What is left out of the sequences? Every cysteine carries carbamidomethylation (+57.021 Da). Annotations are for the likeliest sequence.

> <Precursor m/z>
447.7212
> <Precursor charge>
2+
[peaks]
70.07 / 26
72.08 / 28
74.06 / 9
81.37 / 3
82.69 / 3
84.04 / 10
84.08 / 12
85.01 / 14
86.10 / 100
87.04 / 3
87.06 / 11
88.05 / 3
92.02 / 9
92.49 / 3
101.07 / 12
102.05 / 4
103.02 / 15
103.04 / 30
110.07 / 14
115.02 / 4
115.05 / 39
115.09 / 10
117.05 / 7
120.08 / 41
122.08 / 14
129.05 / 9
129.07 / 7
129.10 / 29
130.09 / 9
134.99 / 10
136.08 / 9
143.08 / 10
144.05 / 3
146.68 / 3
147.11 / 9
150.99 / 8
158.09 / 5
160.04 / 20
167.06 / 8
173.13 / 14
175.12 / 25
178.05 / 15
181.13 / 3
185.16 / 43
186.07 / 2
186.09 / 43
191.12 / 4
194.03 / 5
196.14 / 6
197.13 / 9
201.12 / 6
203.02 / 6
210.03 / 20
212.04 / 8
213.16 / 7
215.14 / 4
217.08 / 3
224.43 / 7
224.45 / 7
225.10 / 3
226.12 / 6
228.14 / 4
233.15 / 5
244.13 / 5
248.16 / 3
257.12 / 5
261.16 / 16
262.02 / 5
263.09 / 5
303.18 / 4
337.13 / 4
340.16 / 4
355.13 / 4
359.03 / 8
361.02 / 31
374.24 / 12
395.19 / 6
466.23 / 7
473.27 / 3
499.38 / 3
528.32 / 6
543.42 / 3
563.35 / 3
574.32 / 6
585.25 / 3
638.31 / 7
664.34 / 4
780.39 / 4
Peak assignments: y1 +K = 147.11 | y2 +T = 248.16 | y3 +M[Oxidation] = 395.19 | y4 +A = 466.23 | y6 +TA = 638.31 | y8 +AA = 780.39 | b1 +[Carbamyl]-A = 115.05 | b2 +A = 186.09 | b3 +A = 257.12 | y1-H2O = 129.10 | y1-NH3 = 130.09 | y5-CH4SO = 473.27 | b4-H2O = 340.16 | a1 = 87.06 | a2 = 158.09 | Imm-T = 74.06 | Imm-K-NH3 = 84.08
Leading candidate: [Carbamyl]-AAATAAM[Oxidation]TK [0.85]
Modified residues: carbamylation on the N-terminus and oxidation on M7; Molecular formula: C35H63N11O14S; Monoisotopic mass: 893.4277 Da; Mass error: +0.2 ppm; Intensity explained: 21%; Bonds covered: 7 of 8; Protein: Elongation factor 3A (YEF3, P16521); Residues: 188-196; Precursor neutral mass: 893.428 Da; Order not shown by the fragments: T4-A5

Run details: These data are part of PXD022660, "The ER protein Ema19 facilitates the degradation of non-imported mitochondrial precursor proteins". The study covers Chlamydomonas reinhardtii and Saccharomyces cerevisiae. Recorded for this sample: material: cell lysate; medium: full medium with 2% glucose; extract: GFP-Trap co-immunoprecipitation, on-bead tryptic digest. Peptides were generated by digestion with trypsin. Instrument of acquisition: Q Exactive HF. Multiply charged fragments may be listed at their singly charged m/z, since the data were charge-deconvoluted.